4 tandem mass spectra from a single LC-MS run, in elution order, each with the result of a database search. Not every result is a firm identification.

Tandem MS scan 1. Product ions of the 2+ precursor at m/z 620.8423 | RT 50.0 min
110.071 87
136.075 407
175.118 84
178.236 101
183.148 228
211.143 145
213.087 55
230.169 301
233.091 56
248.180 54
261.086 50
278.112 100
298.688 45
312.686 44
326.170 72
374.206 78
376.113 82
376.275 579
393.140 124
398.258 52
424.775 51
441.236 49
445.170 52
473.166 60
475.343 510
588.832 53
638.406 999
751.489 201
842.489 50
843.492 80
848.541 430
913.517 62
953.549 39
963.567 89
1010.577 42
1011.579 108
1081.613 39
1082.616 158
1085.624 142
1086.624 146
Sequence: YNDPIYVK(tmt)
Assignment confidence: 0.99
Other possibilities: nothing close
Fragment assignments: 638.406 (y3+) | 376.275 (y1+) | 475.343 (y2+) | 848.541 (y5+) | 136.075 (imm. Y) | 230.169 (cleaved tag) | 183.148 (int(PI-CO)) | 751.489 (y4+) | 211.143 (int(PI)) | 393.140 (b3+) | 278.112 (b2+) | 963.567 (y6+) | 376.113 (b3-NH3+) | 374.206 (int(PIY)) | 326.170 (int(DPI)) | 473.166 (b4-NH3+) | 213.087 (int(DP)) | 424.775 (y5++) | 261.086 (b2-NH3+)

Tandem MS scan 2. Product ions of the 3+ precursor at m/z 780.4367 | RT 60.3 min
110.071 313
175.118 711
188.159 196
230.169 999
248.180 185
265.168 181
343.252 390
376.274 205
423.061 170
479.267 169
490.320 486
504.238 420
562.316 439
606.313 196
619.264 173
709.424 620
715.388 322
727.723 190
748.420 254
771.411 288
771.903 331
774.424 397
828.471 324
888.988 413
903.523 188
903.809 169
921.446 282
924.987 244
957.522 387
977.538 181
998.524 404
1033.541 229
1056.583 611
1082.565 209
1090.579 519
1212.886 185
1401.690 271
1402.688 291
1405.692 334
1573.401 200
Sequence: (tmt)-LFVGGIK(tmt)EDTEEHHLR picked at isotope +1
Assignment confidence: 0.55
Other possibilities: (tmt)-IFVGGIK(tmt)EDTEEHHLR picked at isotope +1, 0.30; none of these, 0.15
The I/L forms fit the peaks equally well.
Fragment assignments, assuming the first: 230.169 (cleaved tag) | 175.118 (y1+) | 709.424 (b9++) | 490.320 (b2+) | 562.316 (y4+) | 888.988 (b12++) | 998.524 (y15++) | 774.424 (p-NH3+++) | 343.252 (b1+) | 957.522 (b13++) | 110.071 (imm. H) | 921.446 (y7+) | 924.987 (y14++)

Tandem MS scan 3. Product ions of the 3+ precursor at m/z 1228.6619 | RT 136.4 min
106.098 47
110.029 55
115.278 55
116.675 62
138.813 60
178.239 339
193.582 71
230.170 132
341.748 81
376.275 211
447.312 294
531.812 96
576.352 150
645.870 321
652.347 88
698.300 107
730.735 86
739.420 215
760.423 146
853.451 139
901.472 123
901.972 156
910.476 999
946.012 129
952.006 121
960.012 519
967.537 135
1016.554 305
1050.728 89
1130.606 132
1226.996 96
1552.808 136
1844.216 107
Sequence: (tmt)-LERPVTHIDQTGENVLVETLNQEVYEAK(tmt) picked at isotope +1
Assignment confidence: 0.99
Other possibilities: nothing close
Fragment assignments: 910.476 (b14++) | 960.012 (b15++) | 645.870 (b9++) | 1016.554 (b16++) | 447.312 (y2+) | 739.420 (y4+) | 376.275 (y1+) | 901.972 (b14-NH3++) | 576.352 (y3+) | 760.423 (b11++) | 853.451 (b13++) | 1552.808 (y11+) | 967.537 (y6+) | 1130.606 (b18++) | 230.170 (cleaved tag) | 901.472 (b14-H2O++) | 531.812 (b7++)

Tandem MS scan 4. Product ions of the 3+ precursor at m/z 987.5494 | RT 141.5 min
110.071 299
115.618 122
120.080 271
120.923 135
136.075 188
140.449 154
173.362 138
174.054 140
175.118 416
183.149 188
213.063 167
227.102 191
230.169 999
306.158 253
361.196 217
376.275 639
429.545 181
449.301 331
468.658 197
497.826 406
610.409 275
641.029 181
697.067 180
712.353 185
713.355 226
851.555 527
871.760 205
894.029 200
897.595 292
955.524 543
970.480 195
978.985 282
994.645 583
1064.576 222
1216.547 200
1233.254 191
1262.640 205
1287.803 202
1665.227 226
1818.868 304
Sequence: (tmt)-APLVLQPEQNASEEETPPPLLTK(tmt) picked at isotope +1
Assignment confidence: 0.50
Other possibilities: (tmt)-APLVLQPEQN(deam)ASEEETPPPLLTK(tmt), 0.10; none of these, 0.40
Deamidation and a 13C precursor both add about 1 Da.
Fragment assignments, assuming the first: 230.169 (cleaved tag) | 376.275 (y1+) | 994.645 (y7+) | 851.555 (b6+) | 497.826 (y7++) | 449.301 (y6++) | 897.595 (y6+) | 610.409 (b4+)

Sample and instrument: Organism: Felis catus. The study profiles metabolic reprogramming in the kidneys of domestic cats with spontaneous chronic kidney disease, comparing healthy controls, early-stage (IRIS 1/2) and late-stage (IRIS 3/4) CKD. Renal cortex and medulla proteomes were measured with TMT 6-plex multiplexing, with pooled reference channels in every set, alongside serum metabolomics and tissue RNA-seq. The enzyme used for digestion was trypsin. The peptides were measured on Orbitrap Fusion Lumos.